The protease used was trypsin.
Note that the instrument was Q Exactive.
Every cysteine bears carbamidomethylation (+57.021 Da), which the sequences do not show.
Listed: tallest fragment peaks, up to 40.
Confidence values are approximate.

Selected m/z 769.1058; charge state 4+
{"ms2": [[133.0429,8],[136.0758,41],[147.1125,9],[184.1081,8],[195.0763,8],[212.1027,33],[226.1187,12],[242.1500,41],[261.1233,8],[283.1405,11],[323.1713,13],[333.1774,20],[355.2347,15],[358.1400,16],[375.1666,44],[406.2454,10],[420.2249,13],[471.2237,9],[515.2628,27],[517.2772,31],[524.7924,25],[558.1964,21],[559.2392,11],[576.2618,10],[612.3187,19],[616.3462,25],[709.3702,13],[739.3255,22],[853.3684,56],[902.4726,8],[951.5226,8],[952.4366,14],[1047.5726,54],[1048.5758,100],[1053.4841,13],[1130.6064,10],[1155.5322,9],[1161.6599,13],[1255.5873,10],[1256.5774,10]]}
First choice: IQLCPPPPQVPNACDMTTTVNYQDGEK - 0.99
Elemental formula: C130H205N35O45S3; Calculated monoisotopic mass: 3072.3991 Da; Intensity explained: 55%; Observed mass: 3072.394 Da; Residues whose order the peaks leave open: I1-Q2, P7-V10, P11-M16, Q23-D24, G25-E26
Matched peaks:
y1	147.1125
y3	333.1774
y5	576.2618
y6	739.3255
y7	853.3684
y8	952.4366
y9	1053.4841
y11	1255.5873
b2	242.1500
b3	355.2347
b4	515.2628
b5	612.3187
b6	709.3702
b10	1130.6064
y5-NH3	559.2392
internal-PNA	283.1405
internal-PPQ	323.1713
internal-PPPQ	420.2249
internal-PPPPQ	517.2772
internal-PNACD	558.1964
internal-PPPPQV	616.3462
imm C(cam)	133.0429
imm Y	136.0758